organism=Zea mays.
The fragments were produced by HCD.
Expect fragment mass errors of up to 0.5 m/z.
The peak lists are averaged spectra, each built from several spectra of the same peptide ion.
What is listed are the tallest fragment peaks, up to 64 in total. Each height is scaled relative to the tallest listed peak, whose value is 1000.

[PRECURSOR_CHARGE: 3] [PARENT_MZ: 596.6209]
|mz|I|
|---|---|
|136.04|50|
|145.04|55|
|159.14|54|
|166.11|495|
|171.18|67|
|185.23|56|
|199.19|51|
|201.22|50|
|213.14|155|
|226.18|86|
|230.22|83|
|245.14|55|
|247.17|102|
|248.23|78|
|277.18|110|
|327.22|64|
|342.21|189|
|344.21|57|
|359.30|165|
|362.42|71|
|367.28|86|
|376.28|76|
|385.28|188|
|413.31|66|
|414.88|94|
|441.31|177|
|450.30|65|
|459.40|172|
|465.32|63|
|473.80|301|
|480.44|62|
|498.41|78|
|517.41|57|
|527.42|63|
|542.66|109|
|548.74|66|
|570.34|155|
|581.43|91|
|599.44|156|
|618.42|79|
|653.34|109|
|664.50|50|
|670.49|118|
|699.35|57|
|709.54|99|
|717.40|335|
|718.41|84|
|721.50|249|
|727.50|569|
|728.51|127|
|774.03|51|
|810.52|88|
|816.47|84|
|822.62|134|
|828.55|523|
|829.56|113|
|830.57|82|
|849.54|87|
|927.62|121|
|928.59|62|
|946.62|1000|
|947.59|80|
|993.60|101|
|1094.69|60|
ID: GSPDEVEM(ox)VTGATIHTK (confidence 0.99)
Fragment ions:
  145.04 b2
  230.22 y2-H2O
  277.18 y8(3+)
  359.30 y10(3+)
  367.28 y3-H2O
  385.28 y3
  414.88 y8(2+)
  480.44 y4-H2O
  498.41 y4
  581.43 y5-H2O
  599.44 y5
  670.49 y6
  709.54 y7-H2O
  727.50 y7
  728.51 y7 13C
  774.03 y14(2+)
  810.52 y8-H2O
  822.62 y15(2+)
  828.55 y8
  829.56 y8 13C
  927.62 y9
  928.59 y9 13C